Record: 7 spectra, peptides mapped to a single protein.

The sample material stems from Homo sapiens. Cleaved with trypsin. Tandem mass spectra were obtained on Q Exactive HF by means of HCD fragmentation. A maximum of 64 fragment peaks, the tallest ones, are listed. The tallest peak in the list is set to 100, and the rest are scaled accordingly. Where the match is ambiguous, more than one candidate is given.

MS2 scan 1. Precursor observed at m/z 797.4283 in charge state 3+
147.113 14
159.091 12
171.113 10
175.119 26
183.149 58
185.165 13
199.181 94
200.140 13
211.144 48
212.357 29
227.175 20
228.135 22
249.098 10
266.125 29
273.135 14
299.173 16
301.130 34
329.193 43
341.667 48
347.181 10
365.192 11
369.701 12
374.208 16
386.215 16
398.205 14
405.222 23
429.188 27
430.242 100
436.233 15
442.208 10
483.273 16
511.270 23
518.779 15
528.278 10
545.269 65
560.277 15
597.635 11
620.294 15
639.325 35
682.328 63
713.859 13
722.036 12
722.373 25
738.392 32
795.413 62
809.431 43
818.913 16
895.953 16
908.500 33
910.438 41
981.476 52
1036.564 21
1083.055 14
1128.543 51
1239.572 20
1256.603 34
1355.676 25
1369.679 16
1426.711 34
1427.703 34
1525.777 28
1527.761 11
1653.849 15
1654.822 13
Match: LIPIYHQVAVQFADLHDTPGR
Est. probability: 0.99
Peak labels: VA internal (171.11) | y(1) (175.12) | IP-CO internal (183.15) | a(2) (199.18) | QV-CO internal (200.14) | IP internal (211.14) | b(2) (227.18) | QV internal (228.14) | HQ internal (266.13) | y(5)²⁺ (273.14) | QVA internal (299.17) | YH internal (301.13) | y(3) (329.19) | y(6)²⁺ (341.67) | HQV internal (365.19) | PIY internal (374.21) | y(7)²⁺ (398.21) | YHQ internal (429.19) | y(4) (430.24) | HQVA internal (436.23) | PIYH internal (511.27) | y(5) (545.27) | y(11)-NH3²⁺ (620.29) | PIYHQ internal (639.33) | y(6) (682.33) | y(13)²⁺ (713.86) | y(19)³⁺ (722.04) | y(19)³⁺+i (722.37) | PIYHQV internal (738.39) | y(7) (795.41) | y(15)-NH3²⁺ (818.91) | y(16)²⁺ (895.95) | y(8) (910.44) | y(9) (981.48) | y(10) (1128.54) | y(11)-NH3 (1239.57) | y(11) (1256.60) | y(12) (1355.68) | y(13) (1426.71) | y(13)+i (1427.70) | y(14) (1525.78) | y(15) (1653.85)

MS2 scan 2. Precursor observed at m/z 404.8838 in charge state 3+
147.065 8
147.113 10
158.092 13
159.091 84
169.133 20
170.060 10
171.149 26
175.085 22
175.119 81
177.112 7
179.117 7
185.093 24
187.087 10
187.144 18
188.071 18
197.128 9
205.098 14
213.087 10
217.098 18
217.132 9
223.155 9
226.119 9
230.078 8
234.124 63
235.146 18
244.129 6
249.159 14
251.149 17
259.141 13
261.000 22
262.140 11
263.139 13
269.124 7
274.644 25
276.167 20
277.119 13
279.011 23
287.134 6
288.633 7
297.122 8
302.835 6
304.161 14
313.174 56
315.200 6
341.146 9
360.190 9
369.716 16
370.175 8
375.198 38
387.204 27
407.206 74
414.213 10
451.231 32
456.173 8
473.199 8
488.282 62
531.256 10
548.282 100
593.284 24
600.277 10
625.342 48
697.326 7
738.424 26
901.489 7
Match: DPVYIHLAER
Est. probability: 0.99
Peak labels: y(1)-NH3 (158.09) | y(1) (175.12) | a(2) (185.09) | b(2) (213.09) | y(2)-NH3 (287.13) | y(2) (304.16) | y(5)²⁺ (313.17) | PVY internal (360.19) | y(6)²⁺ (369.72) | y(3) (375.20) | YIH internal (414.21) | HLAE internal (451.23) | y(4) (488.28) | y(5) (625.34) | y(6) (738.42) | y(7) (901.49)

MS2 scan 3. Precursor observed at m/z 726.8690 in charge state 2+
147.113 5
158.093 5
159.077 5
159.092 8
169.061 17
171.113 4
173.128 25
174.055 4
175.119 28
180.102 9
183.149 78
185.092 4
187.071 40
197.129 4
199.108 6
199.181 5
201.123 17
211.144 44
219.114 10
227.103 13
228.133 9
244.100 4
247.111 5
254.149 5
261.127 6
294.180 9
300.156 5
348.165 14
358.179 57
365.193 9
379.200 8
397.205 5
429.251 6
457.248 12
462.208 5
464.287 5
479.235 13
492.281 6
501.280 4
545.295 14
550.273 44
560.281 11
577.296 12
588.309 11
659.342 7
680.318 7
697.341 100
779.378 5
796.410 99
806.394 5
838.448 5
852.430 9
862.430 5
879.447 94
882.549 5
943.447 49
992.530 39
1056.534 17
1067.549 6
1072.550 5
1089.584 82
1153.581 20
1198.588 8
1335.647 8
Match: EGLPLM[+15.9949]VFANW[+3.9949]R
Est. probability: 0.90
Peak labels: y(1)-NH3 (158.09) | a(2) (159.08) | immonium W (159.09) | b(2)-H2O (169.06) | GL internal (171.11) | y(1) (175.12) | LP-CO internal (183.15) | b(2) (187.07) | LP internal (211.14) | FA internal (219.11) | M[+15.9949]V internal (247.11) | LM[+15.9949] internal (261.13) | b(3) (300.16) | y(2)-NH3 (348.17) | PLM[+15.9949] internal (358.18) | y(2) (365.19) | b(4)-H2O (379.20) | b(4) (397.21) | PLM[+15.9949]V internal (457.25) | y(3)-NH3 (462.21) | y(3) (479.24) | b(5)-H2O (492.28) | y(9)-CH4SO²⁺ (545.30) | y(4) (550.27) | y(9)²⁺ (577.30) | y(5)-NH3 (680.32) | y(5) (697.34) | y(6)-NH3 (779.38) | y(6) (796.41) | y(7)-CH4SO (879.45) | y(7) (943.45) | y(8)-CH4SO (992.53) | y(8) (1056.53) | y(9)-CH4SO (1089.58) | y(9) (1153.58)

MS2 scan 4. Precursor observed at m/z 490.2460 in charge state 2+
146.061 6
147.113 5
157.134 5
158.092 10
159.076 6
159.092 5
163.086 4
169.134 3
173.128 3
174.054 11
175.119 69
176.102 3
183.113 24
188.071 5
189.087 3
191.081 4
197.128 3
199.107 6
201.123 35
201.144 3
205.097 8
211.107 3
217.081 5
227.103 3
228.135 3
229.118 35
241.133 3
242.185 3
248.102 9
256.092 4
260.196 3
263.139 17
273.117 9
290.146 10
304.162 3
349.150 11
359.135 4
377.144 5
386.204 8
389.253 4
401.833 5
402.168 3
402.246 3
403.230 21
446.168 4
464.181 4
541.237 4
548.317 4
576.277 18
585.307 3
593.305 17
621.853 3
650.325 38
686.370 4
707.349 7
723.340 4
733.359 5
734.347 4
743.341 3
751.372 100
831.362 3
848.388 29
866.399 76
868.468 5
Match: IDTGW[+3.9949]LDR
Est. probability: 0.90
Peak labels: y(1)-NH3 (158.09) | TG internal (159.08) | immonium W (159.09) | y(1) (175.12) | DT-CO internal (189.09) | a(2) (201.12) | b(2)-H2O (211.11) | DT internal (217.08) | b(2) (229.12) | GW[+3.9949] internal (248.10) | y(2)-NH3 (273.12) | y(2) (290.15) | W[+3.9949]L internal (304.16) | TGW[+3.9949] internal (349.15) | y(3)-NH3 (386.20) | y(3) (403.23) | DTGW[+3.9949] internal (464.18) | y(4)-NH3 (576.28) | y(4) (593.31) | y(5) (650.33) | y(6)-H2O (733.36) | y(6)-NH3 (734.35) | y(6) (751.37) | y(7)-H2O (848.39) | y(7) (866.40)

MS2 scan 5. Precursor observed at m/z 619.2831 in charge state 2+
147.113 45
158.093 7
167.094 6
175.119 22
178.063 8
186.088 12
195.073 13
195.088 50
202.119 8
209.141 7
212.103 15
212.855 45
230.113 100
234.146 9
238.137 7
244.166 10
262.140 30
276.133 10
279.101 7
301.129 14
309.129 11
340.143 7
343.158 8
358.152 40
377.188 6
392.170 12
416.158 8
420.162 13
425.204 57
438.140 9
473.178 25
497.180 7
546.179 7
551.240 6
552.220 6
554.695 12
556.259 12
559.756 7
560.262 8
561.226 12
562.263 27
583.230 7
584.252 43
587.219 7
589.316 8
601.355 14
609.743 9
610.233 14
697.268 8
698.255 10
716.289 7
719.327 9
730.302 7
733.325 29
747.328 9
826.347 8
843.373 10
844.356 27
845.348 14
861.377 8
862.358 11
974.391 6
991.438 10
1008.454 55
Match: TQFQNGHYDK
Est. probability: 0.99
Peak labels: y(1) (147.11) | GH-CO internal (167.09) | GH internal (195.09) | a(2) (202.12) | b(2)-H2O (212.10) | b(2) (230.11) | y(2) (262.14) | QF internal (276.13) | HY internal (301.13) | NGH internal (309.13) | GHY internal (358.15) | HYD internal (416.16) | y(3) (425.20) | GHYD internal (473.18) | y(9)-H2O²⁺ (559.76) | y(9)-H2O²⁺+i (560.26) | y(4) (562.26) | y(6) (733.33) | y(7)-H2O (843.37) | y(7)-NH3 (844.36) | y(7) (861.38) | y(8)-NH3 (991.44) | y(8) (1008.45)

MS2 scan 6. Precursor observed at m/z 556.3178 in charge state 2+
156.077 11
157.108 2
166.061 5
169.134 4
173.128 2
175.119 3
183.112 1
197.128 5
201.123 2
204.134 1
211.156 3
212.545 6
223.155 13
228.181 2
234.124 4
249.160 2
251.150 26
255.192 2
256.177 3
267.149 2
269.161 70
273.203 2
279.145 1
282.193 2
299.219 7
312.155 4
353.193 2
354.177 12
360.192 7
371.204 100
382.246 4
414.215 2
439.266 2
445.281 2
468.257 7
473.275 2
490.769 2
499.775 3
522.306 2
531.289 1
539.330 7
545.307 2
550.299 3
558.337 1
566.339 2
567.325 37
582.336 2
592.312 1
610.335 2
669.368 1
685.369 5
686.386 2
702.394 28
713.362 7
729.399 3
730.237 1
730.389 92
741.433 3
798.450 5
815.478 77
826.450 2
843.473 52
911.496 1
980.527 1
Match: RVDPVYIHL
Est. probability: 0.99
Peak labels: PV-CO internal (169.13) | PV internal (197.13) | a(2) (228.18) | y(2)-H2O (251.15) | b(2) (256.18) | y(2) (269.16) | VDP internal (312.16) | b(3)-H2O (353.19) | b(3)-NH3 (354.18) | PVY internal (360.19) | b(3) (371.20) | y(3) (382.25) | YIH internal (414.22) | b(4) (468.26) | PVYI internal (473.28) | b(8)²⁺ (490.77) | a(5) (539.33) | y(4) (545.31) | b(5)-NH3 (550.30) | b(5) (567.33) | PVYIH internal (610.34) | a(6) (702.39) | b(6)-NH3 (713.36) | b(6) (730.39) | y(6) (741.43) | a(7) (815.48) | b(7)-NH3 (826.45) | b(7) (843.47) | b(8) (980.53)

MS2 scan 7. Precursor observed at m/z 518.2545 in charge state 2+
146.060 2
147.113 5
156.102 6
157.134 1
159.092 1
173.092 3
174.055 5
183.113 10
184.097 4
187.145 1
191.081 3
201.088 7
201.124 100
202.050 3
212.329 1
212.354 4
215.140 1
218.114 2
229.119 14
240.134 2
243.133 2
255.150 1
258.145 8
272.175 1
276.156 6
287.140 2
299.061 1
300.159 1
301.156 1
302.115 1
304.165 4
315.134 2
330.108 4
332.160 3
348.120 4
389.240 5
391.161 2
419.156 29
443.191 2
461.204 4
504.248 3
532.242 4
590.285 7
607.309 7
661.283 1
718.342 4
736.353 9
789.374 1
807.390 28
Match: DLAEW[+31.9898]LEK
Est. probability: 0.90
Peak labels: y(1) (147.11) | immonium W (159.09) | AE-CO internal (173.09) | AE internal (201.09) | a(2) (201.12) | LE-CO internal (215.14) | b(2) (229.12) | LE internal (243.13) | y(2)-H2O (258.15) | y(2) (276.16) | b(3) (300.16) | W[+31.9898]L-CO internal (304.17) | EW[+31.9898]-H2O internal (330.11) | W[+31.9898]L internal (332.16) | EW[+31.9898] internal (348.12) | y(3) (389.24) | AEW[+31.9898] internal (419.16) | EW[+31.9898]L-H2O internal (443.19) | EW[+31.9898]L internal (461.20) | LAEW[+31.9898] internal (532.24) | y(4)-NH3 (590.29) | y(4) (607.31) | y(5)-H2O (718.34) | y(5) (736.35) | y(6)-H2O (789.37) | y(6) (807.39)

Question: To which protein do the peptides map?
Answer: Acetyl-CoA carboxylase 1 (ACACA, Q13085).